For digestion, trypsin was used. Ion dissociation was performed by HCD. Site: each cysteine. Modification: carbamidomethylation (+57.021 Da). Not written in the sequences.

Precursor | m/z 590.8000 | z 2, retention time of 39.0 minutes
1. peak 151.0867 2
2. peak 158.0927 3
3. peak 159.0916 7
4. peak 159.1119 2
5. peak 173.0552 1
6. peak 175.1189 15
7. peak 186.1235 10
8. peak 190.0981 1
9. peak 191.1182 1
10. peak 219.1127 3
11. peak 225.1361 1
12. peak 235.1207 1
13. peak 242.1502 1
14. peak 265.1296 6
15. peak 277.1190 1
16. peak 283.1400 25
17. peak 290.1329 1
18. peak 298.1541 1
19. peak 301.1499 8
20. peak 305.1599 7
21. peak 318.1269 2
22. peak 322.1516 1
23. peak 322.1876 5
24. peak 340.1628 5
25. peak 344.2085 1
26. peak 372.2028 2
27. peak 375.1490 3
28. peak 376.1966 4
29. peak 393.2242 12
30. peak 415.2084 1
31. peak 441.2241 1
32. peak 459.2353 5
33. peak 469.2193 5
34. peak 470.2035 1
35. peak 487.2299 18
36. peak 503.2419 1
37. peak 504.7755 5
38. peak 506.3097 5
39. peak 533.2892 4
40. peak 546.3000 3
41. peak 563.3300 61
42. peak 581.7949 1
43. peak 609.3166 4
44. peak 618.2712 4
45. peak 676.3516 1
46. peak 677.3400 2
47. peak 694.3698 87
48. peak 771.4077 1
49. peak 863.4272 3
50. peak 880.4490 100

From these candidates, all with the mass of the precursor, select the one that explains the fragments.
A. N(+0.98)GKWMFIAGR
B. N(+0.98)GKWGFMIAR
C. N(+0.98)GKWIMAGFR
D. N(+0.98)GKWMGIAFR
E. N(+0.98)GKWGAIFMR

Candidate D.

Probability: 0.99
Annotated peaks: 175.1189 y1; 322.1876 y2; 393.2242 y3; 506.3097 y4; 563.3300 y5; 694.3698 y6; 880.4490 y7; 504.7755 y8 2+; 533.2892 y9 2+; 173.0552 b2; 301.1499 b3; 487.2299 b4; 618.2712 b5; 158.0927 y1-NH3; 305.1599 y2-NH3; 376.1966 y3-NH3; 546.3000 y5-NH3; 677.3400 y6-NH3; 863.4272 y7-NH3; 283.1400 b3-H2O; 469.2193 b4-H2O; 470.2035 b4-NH3; 459.2353 a4; 581.7949 p-H2O 2+; 186.1235 internal GK; 191.1182 internal AF-CO; 219.1127 internal AF; 242.1502 internal GIA; 290.1329 internal WM-CO; 318.1269 internal WM; 372.2028 internal GKW; 375.1490 internal WMG; 503.2419 internal GKWM; 159.0916 immonium W